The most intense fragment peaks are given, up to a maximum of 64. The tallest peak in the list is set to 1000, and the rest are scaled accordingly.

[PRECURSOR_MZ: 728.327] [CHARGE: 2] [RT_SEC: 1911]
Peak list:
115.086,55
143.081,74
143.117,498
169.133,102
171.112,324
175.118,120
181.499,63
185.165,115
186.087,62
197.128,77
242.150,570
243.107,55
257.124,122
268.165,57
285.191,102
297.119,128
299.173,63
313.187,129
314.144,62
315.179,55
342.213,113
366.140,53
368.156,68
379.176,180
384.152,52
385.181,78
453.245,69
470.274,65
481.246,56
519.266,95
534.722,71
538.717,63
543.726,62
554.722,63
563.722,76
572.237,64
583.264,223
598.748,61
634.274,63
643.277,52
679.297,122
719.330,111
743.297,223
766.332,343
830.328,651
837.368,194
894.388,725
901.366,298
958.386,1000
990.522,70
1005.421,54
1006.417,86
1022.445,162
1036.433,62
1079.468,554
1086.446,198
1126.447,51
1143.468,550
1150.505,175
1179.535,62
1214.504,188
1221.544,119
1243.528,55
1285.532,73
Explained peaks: y1 +R at 175.118, y3 +GM(ox) at 379.176, y5 +GF at 583.264, y6 +C(cam) at 743.297, y7 +S at 830.328, y8 +A at 901.366, y9 +G at 958.386, y10 +Q at 1086.446, y10^2+ at 543.726, y11 +G at 1143.468, y11^2+ at 572.237, y12 +A at 1214.504, y13 +A at 1285.532, y13^2+ at 643.277, b2 +GI at 171.112, b3 +A at 242.150, b4 +A at 313.187, y3-64 at 315.179, y5-64 at 519.266, y6-64 at 679.297, y7-64 at 766.332, y8-64 at 837.368, y9-64 at 894.388, y10-64 at 1022.445, y10-18^2+ at 534.722, y11-64 at 1079.468, y11-17 at 1126.447, y11-17^2+ at 563.722, y12-64 at 1150.505, y12-18^2+ at 598.748, y13-64 at 1221.544, y13-18^2+ at 634.274, a2 at 143.117, a4 at 285.191, internal AA-28 at 115.086, internal AA at 143.081, internal GQ at 186.087, internal GQG at 243.107, internal AGQ at 257.124, internal AGQG at 314.144
Proposed peptides:
  GIAAGQGASC(cam)GFGM(ox)R (near certain, 99%)
Monoisotopic mass: 1454.6395 Da
Explained intensity: 83%
Cleavages seen: 11 of 14
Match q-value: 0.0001
Source protein: Large ribosomal subunit protein uL15c (RPL15, P31165)
Position in protein: 87-101
Protein's organism: Pisum sativum
Residues whose order the peaks leave open: G1-I2, G11-F12, G13-M14

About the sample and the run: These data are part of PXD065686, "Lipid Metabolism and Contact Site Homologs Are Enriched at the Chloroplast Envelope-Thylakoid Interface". Organism of origin: Lathyrus oleraceus. Sample conditions: material: chloroplast membrane fraction; extract: sucrose gradient membrane fraction, in-gel tryptic digest. Digest: trypsin. These spectra were measured on Orbitrap Eclipse.